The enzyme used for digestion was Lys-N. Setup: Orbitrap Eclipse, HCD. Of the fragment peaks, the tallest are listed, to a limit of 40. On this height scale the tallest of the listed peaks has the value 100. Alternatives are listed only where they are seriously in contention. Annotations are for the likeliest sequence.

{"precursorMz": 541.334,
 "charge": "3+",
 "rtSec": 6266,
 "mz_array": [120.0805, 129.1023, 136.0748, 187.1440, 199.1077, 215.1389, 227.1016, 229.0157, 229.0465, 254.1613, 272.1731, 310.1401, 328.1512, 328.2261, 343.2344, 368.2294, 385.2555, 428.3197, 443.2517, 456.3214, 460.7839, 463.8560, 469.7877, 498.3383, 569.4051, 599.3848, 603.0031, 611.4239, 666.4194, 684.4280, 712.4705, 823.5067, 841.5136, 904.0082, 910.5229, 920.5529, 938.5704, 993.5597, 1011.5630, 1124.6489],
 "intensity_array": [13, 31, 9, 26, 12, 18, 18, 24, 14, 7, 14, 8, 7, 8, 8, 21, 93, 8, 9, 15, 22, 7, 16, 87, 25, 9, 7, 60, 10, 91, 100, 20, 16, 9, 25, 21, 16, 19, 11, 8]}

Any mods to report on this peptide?
No, none to report.

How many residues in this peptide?
14 residues long.

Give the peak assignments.
ion	m/z
y3 +PRL	385.2555
y4 +L	498.3383
y5 +L	611.4239
y6 +T	712.4705
y7 +E	841.5136
y8 +P	938.5704
y8 2+	469.7877
b3 +KLT	343.2344
b4 +L	456.3214
b5 +I	569.4051
b6 +D	684.4280
b8 +PE	910.5229
b9 +T	1011.5630
b10 +L	1124.6489
y3-NH3	368.2294
y7-H2O	823.5067
y8-H2O	920.5529
y8-H2O 2+	460.7839
b6-H2O	666.4194
b9-H2O	993.5597
a4	428.3197
int LT-CO	187.1440
int PE-CO	199.1077
int LT	215.1389
int PE	227.1016
int PR	254.1613
int PET-H2O	310.1401
int PET	328.1512
int TLID	443.2517

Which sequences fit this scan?
KLTLIDPETLLPRL (confidence 0.99)

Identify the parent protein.
Cullin-associated NEDD8-dissociated protein 1 (CAND1, Q86VP6), residues 957 to 970.

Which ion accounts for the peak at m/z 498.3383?
m/z 498.3383 is labelled y4, which refers to the last 4 residues (LPRL), charge 1+.